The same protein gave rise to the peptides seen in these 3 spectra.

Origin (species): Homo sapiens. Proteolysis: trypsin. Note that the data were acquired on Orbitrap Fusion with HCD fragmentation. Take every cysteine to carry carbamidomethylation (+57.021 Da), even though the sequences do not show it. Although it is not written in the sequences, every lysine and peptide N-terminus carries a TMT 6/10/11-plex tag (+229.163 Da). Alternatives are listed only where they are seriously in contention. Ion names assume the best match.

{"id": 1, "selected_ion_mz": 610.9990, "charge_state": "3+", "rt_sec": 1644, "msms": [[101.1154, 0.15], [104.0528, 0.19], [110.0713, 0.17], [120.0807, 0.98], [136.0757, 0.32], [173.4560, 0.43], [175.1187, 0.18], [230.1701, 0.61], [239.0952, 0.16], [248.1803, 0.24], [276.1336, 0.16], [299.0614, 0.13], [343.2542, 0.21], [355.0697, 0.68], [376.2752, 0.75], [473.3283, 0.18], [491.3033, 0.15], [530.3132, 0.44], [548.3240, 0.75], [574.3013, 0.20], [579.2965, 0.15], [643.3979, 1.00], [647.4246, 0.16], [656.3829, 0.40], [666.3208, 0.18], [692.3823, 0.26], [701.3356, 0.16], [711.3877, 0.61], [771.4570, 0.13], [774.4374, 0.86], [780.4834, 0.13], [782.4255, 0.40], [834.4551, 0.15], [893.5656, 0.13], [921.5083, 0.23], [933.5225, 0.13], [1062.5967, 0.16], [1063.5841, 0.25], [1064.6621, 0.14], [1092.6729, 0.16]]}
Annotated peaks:
m/z 376.2752: y1 +K
m/z 491.3033: y2 +D
m/z 548.3240: y3 +G
m/z 711.3877: y4 +Y
m/z 782.4255: y5 +A
m/z 530.3132: b3 +TAQ
m/z 643.3979: b4 +I
m/z 774.4374: b5 +M
m/z 921.5083: b6 +F
m/z 276.1336: internal FQ
m/z 104.0528: imm(M)
m/z 120.0807: imm(F)
m/z 136.0757: imm(Y)
m/z 230.1701: cleaved tag
Ranked matches:
1. TAQIMFQAYGDK, probability 99%

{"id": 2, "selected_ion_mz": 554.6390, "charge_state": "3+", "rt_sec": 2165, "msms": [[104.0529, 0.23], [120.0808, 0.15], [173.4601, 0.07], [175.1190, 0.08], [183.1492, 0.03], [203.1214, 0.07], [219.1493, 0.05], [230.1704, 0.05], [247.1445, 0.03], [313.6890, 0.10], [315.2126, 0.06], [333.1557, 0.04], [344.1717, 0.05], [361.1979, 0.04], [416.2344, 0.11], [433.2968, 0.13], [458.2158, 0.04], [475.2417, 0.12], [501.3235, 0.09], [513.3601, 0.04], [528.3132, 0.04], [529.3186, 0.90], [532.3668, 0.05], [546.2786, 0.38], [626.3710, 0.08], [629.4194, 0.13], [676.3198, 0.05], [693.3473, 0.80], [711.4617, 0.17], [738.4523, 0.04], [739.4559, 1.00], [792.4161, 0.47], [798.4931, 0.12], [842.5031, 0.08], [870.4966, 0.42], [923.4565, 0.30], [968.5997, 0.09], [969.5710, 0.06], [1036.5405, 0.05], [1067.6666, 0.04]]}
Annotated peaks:
m/z 175.1190: y1 +R
m/z 361.1979: y2 +W
m/z 475.2417: y3 +N
m/z 546.2786: y4 +A
m/z 693.3473: y5 +F
m/z 792.4161: y6 +V
m/z 923.4565: y7 +M
m/z 1036.5405: y8 +L
m/z 416.2344: b2 +EG
m/z 529.3186: b3 +L
m/z 626.3710: b4 +P
m/z 739.4559: b5 +L
m/z 870.4966: b6 +M
m/z 969.5710: b7 +V
m/z 344.1717: y2-17
m/z 458.2158: y3-17
m/z 676.3198: y5-17
m/z 501.3235: a3
m/z 711.4617: a5
m/z 842.5031: a6
m/z 219.1493: internal VF-28
m/z 247.1445: internal VF
m/z 333.1557: internal FAN
m/z 104.0529: imm(M)
m/z 120.0808: imm(F)
m/z 230.1704: cleaved tag
Ranked matches:
1. EGLPLMVFANWR, probability 99%
Probably co-isolated: ILGLGDLGVYGMGIPVGK, charge 4, m/z 555.08; its peaks: y2 433.2968, b3 513.3601, y3 532.3668, y4 629.4194, b6 798.4931, b8 968.5997, b9 1067.6666

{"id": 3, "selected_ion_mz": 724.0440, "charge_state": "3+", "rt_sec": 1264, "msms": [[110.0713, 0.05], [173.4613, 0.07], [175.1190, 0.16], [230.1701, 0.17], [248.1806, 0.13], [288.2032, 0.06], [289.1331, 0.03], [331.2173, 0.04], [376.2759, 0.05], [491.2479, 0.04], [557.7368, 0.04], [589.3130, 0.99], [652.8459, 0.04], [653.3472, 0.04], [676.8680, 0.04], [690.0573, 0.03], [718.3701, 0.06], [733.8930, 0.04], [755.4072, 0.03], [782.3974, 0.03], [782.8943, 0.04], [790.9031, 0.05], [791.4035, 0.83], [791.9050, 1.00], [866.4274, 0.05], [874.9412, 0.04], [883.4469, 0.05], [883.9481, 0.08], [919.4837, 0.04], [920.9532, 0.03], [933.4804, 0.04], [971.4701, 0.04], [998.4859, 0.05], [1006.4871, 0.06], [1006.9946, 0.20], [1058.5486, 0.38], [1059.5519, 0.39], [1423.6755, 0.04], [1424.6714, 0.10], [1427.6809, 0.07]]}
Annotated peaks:
m/z 175.1190: y1 +R
m/z 589.3130: y5
m/z 652.8459: y9^2+
m/z 790.9031: y11^2+ +FE
m/z 331.2173: b1 +T
m/z 491.2479: b2 +C
m/z 866.4274: b5 +VFE
m/z 676.8680: b7^2+ +KE
m/z 733.8930: b8^2+ +N
m/z 791.4035: b9^2+ +D
m/z 883.4469: b11^2+ +PS
m/z 289.1331: y2-17
m/z 782.3974: b9-18^2+
m/z 782.8943: b9-17^2+
m/z 718.3701: prec-17^3+
m/z 230.1701: cleaved tag
m/z 653.3472: y9^2+ isotope
m/z 791.9050: b9^2+ isotope
m/z 883.9481: b11^2+ isotope
Ranked matches:
1. TCVFEKENDPSVMR, probability 90%

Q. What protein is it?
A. Acetyl-CoA carboxylase 1 (ACACA, Q13085).